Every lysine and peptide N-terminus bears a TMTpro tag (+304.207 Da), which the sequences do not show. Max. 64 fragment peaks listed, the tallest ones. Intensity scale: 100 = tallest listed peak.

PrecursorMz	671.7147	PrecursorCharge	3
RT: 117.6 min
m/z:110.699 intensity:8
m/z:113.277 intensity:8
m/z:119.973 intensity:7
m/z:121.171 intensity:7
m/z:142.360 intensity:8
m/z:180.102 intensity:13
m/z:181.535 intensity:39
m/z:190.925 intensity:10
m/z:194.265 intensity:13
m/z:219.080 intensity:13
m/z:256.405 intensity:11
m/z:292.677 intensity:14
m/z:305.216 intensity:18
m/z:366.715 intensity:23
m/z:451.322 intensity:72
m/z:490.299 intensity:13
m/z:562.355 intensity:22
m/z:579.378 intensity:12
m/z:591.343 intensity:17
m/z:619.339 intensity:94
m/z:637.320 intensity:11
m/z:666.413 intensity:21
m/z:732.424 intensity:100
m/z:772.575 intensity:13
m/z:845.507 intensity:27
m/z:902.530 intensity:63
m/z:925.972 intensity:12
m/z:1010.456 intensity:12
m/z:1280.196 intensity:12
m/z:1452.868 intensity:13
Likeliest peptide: GQELIGLM(+15.99)ANSQK, 0.99
Mods: oxidation on M8; Monoisotopic mass: 2012.1222 Da; Source protein: Synaptosomal-associated protein 47 (Snap47, Q8R570)
Explained peaks:
732.424: b4
619.339: b3
451.322: y1
902.530: b6
845.507: b5
562.355: y2-NH3
666.413: y3
305.216: whole tag
591.343: a3
490.299: b2
219.080: internal-M(+15.99)A
579.378: y2

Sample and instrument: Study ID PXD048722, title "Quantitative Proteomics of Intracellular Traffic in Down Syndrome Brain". Species of origin: Mus musculus. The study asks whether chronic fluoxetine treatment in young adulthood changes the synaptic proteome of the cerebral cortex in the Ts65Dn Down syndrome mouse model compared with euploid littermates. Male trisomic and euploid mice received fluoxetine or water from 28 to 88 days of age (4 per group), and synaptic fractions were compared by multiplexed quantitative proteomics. Sample conditions: strain: Ts65Dn x B6C3F1 offspring; material: cerebral cortex synaptic fraction; extract: Triton-insoluble synaptic fraction. Proteolysis was carried out with trypsin. Measurements were performed with Orbitrap Fusion as the instrument.